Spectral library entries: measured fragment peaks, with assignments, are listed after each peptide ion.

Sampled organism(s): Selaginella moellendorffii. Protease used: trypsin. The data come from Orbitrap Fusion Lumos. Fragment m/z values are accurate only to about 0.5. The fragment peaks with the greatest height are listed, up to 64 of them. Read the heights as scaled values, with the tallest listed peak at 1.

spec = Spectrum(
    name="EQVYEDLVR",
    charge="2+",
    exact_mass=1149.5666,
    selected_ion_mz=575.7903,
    mz=[175.18, 240.10, 258.21, 274.30, 293.25, 311.33, 339.26, 340.32, 387.37, 392.28, 447.46, 467.46, 473.63, 474.35, 484.07, 495.40, 501.60, 502.42, 503.37, 511.12, 518.42, 520.52, 531.47, 540.67, 541.55, 547.27, 554.37, 557.72, 558.53, 562.56, 563.70, 566.19, 567.13, 568.05, 589.50, 630.85, 631.51, 632.49, 640.15, 641.19, 657.48, 705.58, 715.66, 732.76, 734.64, 746.51, 747.46, 749.35, 752.72, 776.60, 794.64, 795.58, 804.65, 820.67, 859.55, 860.61, 867.57, 893.69, 894.68, 933.71, 936.69, 937.69, 958.67, 959.65],
    intensity=[0.073, 0.156, 0.042, 0.129, 0.045, 0.120, 0.359, 0.043, 0.119, 0.040, 0.205, 0.052, 0.040, 0.100, 0.050, 0.046, 0.038, 0.830, 0.201, 0.039, 0.030, 0.031, 0.035, 0.040, 0.038, 0.055, 0.036, 0.139, 0.117, 0.051, 0.091, 0.094, 0.573, 0.056, 0.078, 0.049, 0.801, 0.228, 0.099, 0.035, 0.130, 0.051, 0.034, 0.046, 0.036, 0.147, 0.038, 0.069, 0.038, 0.064, 1.000, 0.378, 0.080, 0.155, 0.247, 0.082, 0.056, 0.404, 0.165, 0.172, 0.143, 0.041, 0.362, 0.173],
    label=["y1", "b2-H2O", "b2", "y2", "", "", "b3-H2O", "", "y3", "", "y7 2+", "", "", "", "", "", "", "y4", "", "", "", "", "", "", "", "", "", "", "", "", "", "", "precursor-H2O 2+", "", "", "", "y5", "y5 M+1", "", "", "", "", "", "", "", "b6-H2O", "", "", "", "y6-H2O", "y6", "y6 M+1", "", "", "b7-H2O", "b7-H2O M+1", "", "y7", "y7 M+1", "", "", "", "b8-H2O", "b8-H2O M+1"]
)
ID confidence: very high, 99%

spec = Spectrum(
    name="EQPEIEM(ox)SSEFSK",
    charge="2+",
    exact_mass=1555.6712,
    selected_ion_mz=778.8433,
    mz=[466.39, 475.51, 518.37, 562.32, 579.37, 632.44, 641.70, 650.57, 684.52, 688.58, 694.31, 698.20, 708.54, 712.74, 714.62, 717.96, 718.84, 722.45, 723.32, 726.31, 729.43, 730.43, 737.78, 738.80, 741.59, 743.64, 746.73, 747.60, 748.55, 749.78, 750.99, 751.87, 754.83, 755.58, 756.57, 759.29, 760.70, 761.65, 762.60, 764.73, 765.77, 767.01, 767.71, 768.83, 769.70, 770.43, 817.64, 831.47, 832.60, 839.01, 859.50, 863.89, 872.59, 878.30, 879.65, 911.94, 925.88, 942.56, 960.60, 961.60, 1073.76, 1074.74, 1299.86, 1300.77],
    intensity=[0.033, 0.032, 0.035, 0.033, 0.052, 0.062, 0.039, 1.000, 0.043, 0.046, 0.042, 0.032, 0.045, 0.033, 0.038, 0.082, 0.042, 0.052, 0.045, 0.039, 0.046, 0.058, 0.055, 0.036, 0.042, 0.047, 0.045, 0.057, 0.091, 0.033, 0.049, 0.065, 0.056, 0.034, 0.067, 0.077, 0.221, 0.191, 0.036, 0.093, 0.089, 0.137, 0.052, 0.129, 0.214, 0.058, 0.032, 0.045, 0.039, 0.040, 0.048, 0.032, 0.038, 0.038, 0.036, 0.037, 0.038, 0.045, 0.195, 0.078, 0.091, 0.036, 0.249, 0.090],
    label=["b4-H2O", "", "", "", "", "", "", "y11 2+", "y6", "", "", "", "b6-H2O", "", "", "", "", "", "", "", "", "", "", "", "", "", "", "", "", "", "", "", "", "", "", "", "", "", "", "", "", "", "", "", "", "", "", "y7", "", "", "", "", "", "", "", "", "", "", "y8 or b8", "", "y9", "y9 M+1", "y11", "y11 M+1"]
)
ID confidence: very high, 99%

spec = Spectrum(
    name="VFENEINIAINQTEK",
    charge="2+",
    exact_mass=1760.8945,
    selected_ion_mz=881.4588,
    mz=[383.38, 619.49, 620.57, 682.14, 708.64, 715.50, 731.65, 732.56, 733.53, 774.26, 775.35, 782.15, 786.60, 794.51, 796.39, 803.61, 804.61, 805.60, 824.03, 827.71, 829.61, 838.98, 839.81, 840.84, 844.95, 845.91, 846.84, 848.80, 850.58, 851.56, 855.50, 856.74, 857.56, 858.61, 860.16, 863.88, 864.77, 865.80, 866.62, 869.68, 870.58, 872.83, 916.65, 922.66, 942.75, 943.68, 959.63, 960.60, 961.54, 1013.78, 1023.70, 1024.81, 1030.72, 1031.80, 1032.90, 1126.92, 1143.86, 1144.83, 1145.86, 1169.10, 1169.79, 1362.94, 1363.89, 1387.18],
    intensity=[0.079, 0.374, 0.145, 0.649, 0.059, 0.099, 0.119, 0.259, 0.069, 0.074, 0.056, 0.124, 0.064, 0.063, 0.110, 0.427, 0.226, 0.055, 0.088, 0.065, 0.060, 0.119, 0.093, 0.085, 0.078, 0.088, 0.086, 0.098, 0.104, 0.070, 0.067, 0.076, 0.056, 0.101, 0.098, 0.176, 0.184, 0.097, 0.074, 0.093, 0.071, 0.138, 0.101, 0.084, 0.151, 0.076, 0.196, 0.135, 0.069, 0.079, 0.113, 0.058, 0.293, 0.221, 0.081, 0.083, 0.265, 0.242, 0.092, 0.085, 0.080, 1.000, 0.456, 0.061],
    label=["", "y5 or b5", "", "", "", "b6-NH3 or y6-NH3", "", "b6 or y6", "", "", "", "", "y7-NH3", "", "", "y7", "y7 M+1", "", "", "", "b7-NH3", "", "", "", "", "", "", "", "", "", "", "", "", "", "", "", "", "", "", "", "", "precursor-H2O 2+", "y8", "", "", "", "b8", "b8 M+1", "", "", "", "", "y9 or b9", "", "", "", "y10 or b10", "", "", "", "", "", "", ""]
)
ID confidence: very high, 99%